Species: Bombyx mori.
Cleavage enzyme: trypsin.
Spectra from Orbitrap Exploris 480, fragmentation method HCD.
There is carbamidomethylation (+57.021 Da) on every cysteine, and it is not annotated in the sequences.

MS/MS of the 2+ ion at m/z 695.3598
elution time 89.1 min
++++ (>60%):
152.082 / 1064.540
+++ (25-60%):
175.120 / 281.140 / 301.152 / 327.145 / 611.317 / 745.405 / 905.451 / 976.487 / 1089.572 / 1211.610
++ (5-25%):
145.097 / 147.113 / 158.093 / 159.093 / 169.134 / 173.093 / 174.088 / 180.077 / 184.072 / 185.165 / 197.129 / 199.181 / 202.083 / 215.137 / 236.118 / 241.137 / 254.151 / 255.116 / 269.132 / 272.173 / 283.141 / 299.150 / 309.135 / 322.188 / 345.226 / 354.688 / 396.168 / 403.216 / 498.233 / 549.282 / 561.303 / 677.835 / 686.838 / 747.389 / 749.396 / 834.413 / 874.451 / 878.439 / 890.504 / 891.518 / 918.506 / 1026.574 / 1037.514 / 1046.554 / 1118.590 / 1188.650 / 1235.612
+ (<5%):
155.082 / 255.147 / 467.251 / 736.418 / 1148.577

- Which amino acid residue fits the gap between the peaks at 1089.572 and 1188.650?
  The residue mass of valine (V) is 99.068, which matches the gap of 99.078.

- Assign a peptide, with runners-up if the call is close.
  NSVLAASWSELGR, 99%

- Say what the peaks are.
  158.09  y1-NH3
159.09  immonium W
174.09  a2
175.12  y1
184.07  b2-H2O
202.08  b2
283.14  b3-H2O
301.15  b3
345.23  y3
561.30  y5
834.41  y7
905.45  y8
976.49  y9
1089.57  y10
1188.65  y11
Likely co-fragmented peptide: ERPDLPPIQYEPVLCTR (3+, m/z 695.03): b4 498.23, y4 549.28, b5 611.32, y6 745.41, y7 874.45, b8 918.51, y8 1037.51